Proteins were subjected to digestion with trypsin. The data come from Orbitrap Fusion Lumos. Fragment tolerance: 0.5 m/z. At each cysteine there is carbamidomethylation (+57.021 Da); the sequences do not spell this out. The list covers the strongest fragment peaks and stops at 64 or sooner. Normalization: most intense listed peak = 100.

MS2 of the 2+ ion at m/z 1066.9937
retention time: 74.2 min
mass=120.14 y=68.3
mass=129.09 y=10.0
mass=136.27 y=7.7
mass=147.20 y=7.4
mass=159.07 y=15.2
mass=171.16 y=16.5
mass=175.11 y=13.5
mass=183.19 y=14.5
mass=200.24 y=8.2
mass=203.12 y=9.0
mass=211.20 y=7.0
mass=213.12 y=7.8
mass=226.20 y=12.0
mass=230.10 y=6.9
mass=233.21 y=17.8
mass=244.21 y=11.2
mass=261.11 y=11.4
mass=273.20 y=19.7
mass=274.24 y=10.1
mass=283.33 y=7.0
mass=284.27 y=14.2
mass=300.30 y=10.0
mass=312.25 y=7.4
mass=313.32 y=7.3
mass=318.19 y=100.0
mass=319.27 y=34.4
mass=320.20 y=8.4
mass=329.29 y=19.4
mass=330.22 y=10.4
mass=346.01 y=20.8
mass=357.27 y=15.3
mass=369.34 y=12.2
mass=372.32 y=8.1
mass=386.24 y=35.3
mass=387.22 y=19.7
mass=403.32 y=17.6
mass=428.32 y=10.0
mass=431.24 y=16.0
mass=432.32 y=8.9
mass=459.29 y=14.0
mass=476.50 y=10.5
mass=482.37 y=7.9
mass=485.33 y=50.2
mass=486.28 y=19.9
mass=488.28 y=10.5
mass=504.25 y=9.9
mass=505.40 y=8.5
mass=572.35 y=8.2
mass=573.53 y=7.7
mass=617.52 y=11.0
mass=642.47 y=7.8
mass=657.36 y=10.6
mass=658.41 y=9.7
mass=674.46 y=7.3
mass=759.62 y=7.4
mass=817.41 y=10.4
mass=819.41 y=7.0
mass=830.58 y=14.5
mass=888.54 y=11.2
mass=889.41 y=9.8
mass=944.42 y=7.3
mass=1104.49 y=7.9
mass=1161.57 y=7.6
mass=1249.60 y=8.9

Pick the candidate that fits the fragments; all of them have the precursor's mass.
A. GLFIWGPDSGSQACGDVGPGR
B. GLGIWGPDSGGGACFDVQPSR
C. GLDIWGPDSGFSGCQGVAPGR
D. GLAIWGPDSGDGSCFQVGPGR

The answer is A, GLFIWGPDSGSQACGDVGPGR.

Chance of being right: 0.99
Identified fragments: y1 (175.11), y3 (329.29), y4 (386.24), y5 (485.33), y7 (657.36), y8 (817.41), y9 (888.54), b2 (171.16), b3 (318.19), b4 (431.24), b5 (617.52), b6 (674.46), y3-NH3 (312.25), a4 (403.32), imm. F (120.14), imm. W (159.07), y5 isotope (486.28)